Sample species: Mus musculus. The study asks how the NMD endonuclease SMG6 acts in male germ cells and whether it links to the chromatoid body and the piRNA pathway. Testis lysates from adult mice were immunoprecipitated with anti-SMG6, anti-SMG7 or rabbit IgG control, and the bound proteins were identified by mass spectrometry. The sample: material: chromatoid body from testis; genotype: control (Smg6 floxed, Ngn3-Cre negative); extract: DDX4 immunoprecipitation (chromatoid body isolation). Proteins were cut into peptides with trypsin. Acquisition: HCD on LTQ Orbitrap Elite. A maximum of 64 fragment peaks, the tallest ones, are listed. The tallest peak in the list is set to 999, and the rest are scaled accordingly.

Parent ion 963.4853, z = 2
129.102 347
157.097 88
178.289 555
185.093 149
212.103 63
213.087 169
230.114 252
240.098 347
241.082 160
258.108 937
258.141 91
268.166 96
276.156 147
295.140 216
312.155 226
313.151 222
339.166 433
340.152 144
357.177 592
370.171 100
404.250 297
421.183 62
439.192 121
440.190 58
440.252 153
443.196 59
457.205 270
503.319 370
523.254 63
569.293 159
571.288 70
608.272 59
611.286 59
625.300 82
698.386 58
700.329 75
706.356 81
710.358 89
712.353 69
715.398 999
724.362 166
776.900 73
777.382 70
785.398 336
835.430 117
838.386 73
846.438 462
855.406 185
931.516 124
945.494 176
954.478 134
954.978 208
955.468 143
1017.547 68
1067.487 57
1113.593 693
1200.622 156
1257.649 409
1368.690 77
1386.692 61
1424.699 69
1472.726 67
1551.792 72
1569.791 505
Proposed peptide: QEVPSQGSPAVMPDVKEK
Confidence: 99%
Modified residues: none; Formula: C82H136N22O29S; Monoisotopic mass: 1924.9564 Da; Precursor error: -0.2 ppm; Intensity explained: 78%; Bonds covered: 11 of 17; Protein: Tudor domain-containing protein 7 (Tdrd7, Q8K1H1); Protein's organism: Mus musculus
Peak assignments:
129.102 347 y1-H2O
157.097 88 internal-PS-CO
178.289 555 unassigned
185.093 149 internal-PS
212.103 63 unassigned
213.087 169 internal-PD
230.114 252 a2
240.098 347 b2-H2O
241.082 160 b2-NH3
258.108 937 b2
258.141 91 y2-H2O
268.166 96 internal-PAV
276.156 147 y2
295.140 216 internal-PSQ-H2O
312.155 226 internal-PDV
313.151 222 internal-PSQ
339.166 433 b3-H2O
340.152 144 b3-NH3
357.177 592 b3
370.171 100 internal-PSQG
404.250 297 y3
421.183 62 unassigned
439.192 121 unassigned
440.190 58 unassigned
440.252 153 internal-PDVK
443.196 59 internal-VMPD
457.205 270 internal-PSQGS
503.319 370 y4
523.254 63 b5-H2O
569.293 159 internal-PDVKE
571.288 70 unassigned
608.272 59 unassigned
611.286 59 internal-PAVMPD
625.300 82 unassigned
698.386 58 unassigned
700.329 75 unassigned
706.356 81 unassigned
710.358 89 unassigned
712.353 69 unassigned
715.398 999 y6
724.362 166 unassigned
776.900 73 unassigned
777.382 70 unassigned
785.398 336 y15²⁺
835.430 117 unassigned
838.386 73 unassigned
846.438 462 y7
855.406 185 unassigned
931.516 124 unassigned
945.494 176 unassigned
954.478 134 p-H2O²⁺
954.978 208 p-NH3²⁺
955.468 143 unassigned
1017.547 68 unassigned
1067.487 57 unassigned
1113.593 693 y10
1200.622 156 y11
1257.649 409 y12
1368.690 77 y13-NH3
1386.692 61 unassigned
1424.699 69 unassigned
1472.726 67 y14
1551.792 72 y15-H2O
1569.791 505 y15